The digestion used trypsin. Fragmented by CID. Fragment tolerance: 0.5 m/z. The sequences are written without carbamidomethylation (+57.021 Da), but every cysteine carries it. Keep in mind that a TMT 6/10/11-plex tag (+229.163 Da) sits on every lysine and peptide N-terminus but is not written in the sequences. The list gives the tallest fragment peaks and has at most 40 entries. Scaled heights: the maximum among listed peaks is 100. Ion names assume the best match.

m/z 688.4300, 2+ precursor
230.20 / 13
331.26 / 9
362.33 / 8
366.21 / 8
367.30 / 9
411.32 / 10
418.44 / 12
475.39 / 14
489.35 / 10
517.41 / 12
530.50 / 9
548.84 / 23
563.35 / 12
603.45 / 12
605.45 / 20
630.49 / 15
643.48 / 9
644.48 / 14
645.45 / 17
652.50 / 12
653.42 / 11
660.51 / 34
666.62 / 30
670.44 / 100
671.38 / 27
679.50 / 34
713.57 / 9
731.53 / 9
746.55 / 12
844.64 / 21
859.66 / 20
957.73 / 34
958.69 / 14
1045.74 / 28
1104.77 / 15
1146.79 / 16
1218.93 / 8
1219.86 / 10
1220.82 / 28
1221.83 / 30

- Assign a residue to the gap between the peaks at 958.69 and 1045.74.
  The residue mass of serine (S) is 87.03, which matches the gap of 87.05.

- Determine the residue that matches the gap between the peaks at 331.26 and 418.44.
  The gap equals 87.18 and corresponds to serine (S), which has a residue mass of 87.03.

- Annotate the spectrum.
  - 331.26: b1
- 418.44: b2
- 489.35: a3
- 517.41: b3
- 630.49: b4
- 645.45: y5
- 679.50: prec-18^2
- 713.57: b5-18
- 731.53: b5
- 746.55: y6
- 844.64: b6
- 859.66: y7
- 957.73: b7
- 958.69: y8
- 1045.74: y9
- 1104.77: b8

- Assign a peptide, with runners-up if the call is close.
  TSVITLLFPR
Est. probability: 0.99